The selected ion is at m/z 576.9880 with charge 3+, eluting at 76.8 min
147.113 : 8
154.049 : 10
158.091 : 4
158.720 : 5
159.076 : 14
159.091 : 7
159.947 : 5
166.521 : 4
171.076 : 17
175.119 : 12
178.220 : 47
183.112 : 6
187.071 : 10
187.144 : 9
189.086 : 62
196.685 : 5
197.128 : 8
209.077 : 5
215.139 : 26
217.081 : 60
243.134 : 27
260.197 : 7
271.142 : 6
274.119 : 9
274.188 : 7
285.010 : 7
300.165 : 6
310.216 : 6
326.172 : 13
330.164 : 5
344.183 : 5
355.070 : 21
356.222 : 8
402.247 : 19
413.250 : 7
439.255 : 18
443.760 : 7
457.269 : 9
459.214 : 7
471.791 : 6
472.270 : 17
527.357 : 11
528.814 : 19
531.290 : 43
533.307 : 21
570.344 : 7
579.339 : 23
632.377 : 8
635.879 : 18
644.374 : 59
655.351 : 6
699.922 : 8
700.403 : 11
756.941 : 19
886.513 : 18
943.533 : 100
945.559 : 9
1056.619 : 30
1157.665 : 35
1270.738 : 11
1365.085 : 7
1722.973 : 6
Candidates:
1) SELELTLGK(+114.04)LEQVR (prob. 0.99)
Modifications: a diglycine remnant of ubiquitin on K9; Neutral mass: 1727.942 Da; Residues whose order the peaks leave open: S1-E2
What each peak is: 175.119 -> y1, 274.188 -> y2, 402.247 -> y3, 531.290 -> y4, 644.374 -> y5, 886.513 -> y6, 443.760 -> y6²⁺, 943.533 -> y7, 472.270 -> y7²⁺, 1056.619 -> y8, 528.814 -> y8²⁺, 1157.665 -> y9, 579.339 -> y9²⁺, 635.879 -> y10²⁺, 700.403 -> y11²⁺, 756.941 -> y12²⁺, 217.081 -> b2, 330.164 -> b3, 459.214 -> b4, 158.091 -> y1-NH3, 655.351 -> b11-H2O²⁺, 189.086 -> a2, 187.144 -> internal-LT-CO, 197.128 -> internal-LT-H2O, 215.139 -> internal-LT, 243.134 -> internal-EL, 300.165 -> internal-GK(+114.04), 326.172 -> internal-ELT-H2O, 344.183 -> internal-ELT, 356.222 -> internal-LEL, 413.250 -> internal-LGK(+114.04), 457.269 -> internal-LELT

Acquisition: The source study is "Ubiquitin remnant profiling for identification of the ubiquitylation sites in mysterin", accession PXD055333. The biological source of the sample is Homo sapiens. Recorded for this sample: strain: HEK293T; material: cells; genotype: mysterin wild type overexpression; extract: K-ε-GG ubiquitin remnant peptide enrichment. Cleaved with trypsin. Instrument: Orbitrap Fusion Lumos, HCD.